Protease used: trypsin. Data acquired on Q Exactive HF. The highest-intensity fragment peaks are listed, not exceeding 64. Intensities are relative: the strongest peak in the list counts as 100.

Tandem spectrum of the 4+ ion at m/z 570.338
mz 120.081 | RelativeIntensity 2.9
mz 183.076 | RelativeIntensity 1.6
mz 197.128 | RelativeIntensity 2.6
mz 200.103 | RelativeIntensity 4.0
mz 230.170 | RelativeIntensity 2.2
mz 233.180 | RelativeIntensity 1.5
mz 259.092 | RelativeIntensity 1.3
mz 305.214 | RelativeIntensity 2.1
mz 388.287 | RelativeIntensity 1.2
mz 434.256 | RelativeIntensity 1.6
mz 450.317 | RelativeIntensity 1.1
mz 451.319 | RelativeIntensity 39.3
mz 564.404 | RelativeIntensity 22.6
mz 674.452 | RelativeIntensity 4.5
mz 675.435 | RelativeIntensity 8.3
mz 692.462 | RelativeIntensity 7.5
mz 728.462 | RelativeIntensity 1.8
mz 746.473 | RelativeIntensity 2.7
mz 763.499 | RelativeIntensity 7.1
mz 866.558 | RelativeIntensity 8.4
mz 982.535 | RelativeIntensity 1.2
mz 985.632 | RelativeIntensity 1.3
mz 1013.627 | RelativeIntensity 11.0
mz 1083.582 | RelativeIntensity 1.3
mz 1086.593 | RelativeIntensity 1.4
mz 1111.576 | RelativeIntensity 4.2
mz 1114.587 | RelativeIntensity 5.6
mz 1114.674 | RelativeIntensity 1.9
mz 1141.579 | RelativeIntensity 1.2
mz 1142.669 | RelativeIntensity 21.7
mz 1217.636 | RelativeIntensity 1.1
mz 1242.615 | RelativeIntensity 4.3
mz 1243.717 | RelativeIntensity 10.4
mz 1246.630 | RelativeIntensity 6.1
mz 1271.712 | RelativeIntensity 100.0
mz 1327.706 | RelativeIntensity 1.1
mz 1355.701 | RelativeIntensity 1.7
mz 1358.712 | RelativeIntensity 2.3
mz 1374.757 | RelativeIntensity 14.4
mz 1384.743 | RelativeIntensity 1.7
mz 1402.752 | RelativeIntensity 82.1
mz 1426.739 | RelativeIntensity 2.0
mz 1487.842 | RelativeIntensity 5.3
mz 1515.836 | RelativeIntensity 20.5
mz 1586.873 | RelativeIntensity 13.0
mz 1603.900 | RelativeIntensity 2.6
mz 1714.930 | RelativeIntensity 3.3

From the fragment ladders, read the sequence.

The precursor, m/z 570.338 with charge state 4+, has neutral mass 2277.323 Da.

y series, C-terminal end first, starting from the mass of water plus a proton (19.018):
y1 451.319: +432.301 = K(+304.21)
y2 564.404: +113.085 = L/I
y3 692.462: +128.058 = Q
y4 763.499: +71.037 = A
Beyond the last y ion, up to the whole peptide (MH+): 1514.83 = a gap that this step does not resolve

b series, read from the N-terminus, starting from a proton (1.007):
b1 434.256: +433.249 = E with the terminal +304.21
b2 866.558: +432.302 = K(+304.21)
b3 1013.627: +147.069 = F
b4 1142.669: +129.042 = E
b5 1271.712: +129.043 = E
b6 1402.752: +131.040 = M
b7 1515.836: +113.084 = L/I
b8 1586.873: +71.037 = A
b9 1714.930: +128.057 = Q
The whole peptide (MH+ - H2O) lies 545.39 above the last b ion, matching a mass that would fit K(+304.21) + L/I

The matched peptide reads [TMTpro]-EK[TMTpro]FEEMIAQIK[TMTpro] and has a calculated mass of 2277.322 Da. Caveat: nothing in these steps tells L from I.

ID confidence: 99%
Annotated peaks: 120.081 F immonium; 200.103 internal AQ; 259.092 internal EE; 305.214 intact tag; 434.256 b1+; 451.319 y1+; 564.404 y2+; 674.452 y3-H2O+; 675.435 y3-NH3+; 692.462 y3+; 746.473 y4-NH3+; 763.499 y4+; 866.558 b2+; 985.632 a3+; 1013.627 b3+; 1114.674 a4+; 1142.669 b4+; 1243.717 a5+; 1271.712 b5+; 1374.757 a6+; 1384.743 b6-H2O+; 1402.752 b6+; 1487.842 a7+; 1515.836 b7+; 1586.873 b8+; 1714.930 b9+